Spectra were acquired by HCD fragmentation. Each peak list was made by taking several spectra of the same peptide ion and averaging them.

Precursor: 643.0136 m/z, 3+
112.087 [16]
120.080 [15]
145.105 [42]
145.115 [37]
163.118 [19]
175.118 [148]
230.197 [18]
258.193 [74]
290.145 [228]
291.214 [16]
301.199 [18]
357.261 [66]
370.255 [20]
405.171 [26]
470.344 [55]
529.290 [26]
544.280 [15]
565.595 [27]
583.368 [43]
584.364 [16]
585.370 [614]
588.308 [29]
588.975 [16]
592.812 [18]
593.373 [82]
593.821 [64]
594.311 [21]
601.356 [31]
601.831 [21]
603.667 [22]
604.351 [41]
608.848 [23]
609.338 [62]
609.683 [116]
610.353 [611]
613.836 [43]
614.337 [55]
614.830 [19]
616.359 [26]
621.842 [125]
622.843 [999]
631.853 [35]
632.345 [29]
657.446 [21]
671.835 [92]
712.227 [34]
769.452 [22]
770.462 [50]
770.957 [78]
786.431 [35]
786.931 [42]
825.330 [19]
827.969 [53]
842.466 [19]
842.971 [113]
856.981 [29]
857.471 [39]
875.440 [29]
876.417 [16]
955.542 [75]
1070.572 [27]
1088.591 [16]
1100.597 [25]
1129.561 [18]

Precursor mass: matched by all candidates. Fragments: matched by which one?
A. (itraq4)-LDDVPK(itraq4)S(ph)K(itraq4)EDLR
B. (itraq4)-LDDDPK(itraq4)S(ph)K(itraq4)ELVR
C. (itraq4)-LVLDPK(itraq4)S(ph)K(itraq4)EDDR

C ((itraq4)-LVLDPK(itraq4)S(ph)K(itraq4)EDDR).

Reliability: high, 99%
Annotation:
- 112.087: immonium R-NH3
- 175.118: y1
- 230.197: a1
- 258.193: b1
- 290.145: y2
- 357.261: b2
- 370.255: PK(itraq4) internal
- 405.171: y3
- 470.344: b3
- 585.370: b4
- 610.353: precursor-H3PO4+++
- 622.843: y8-H3PO4++
- 671.835: y8++
- 770.462: b10-H3PO4++
- 770.957: b10-H3PO4++ isotope
- 786.431: y11-H3PO4++
- 786.931: y11-H3PO4++ isotope
- 827.969: b11-H3PO4++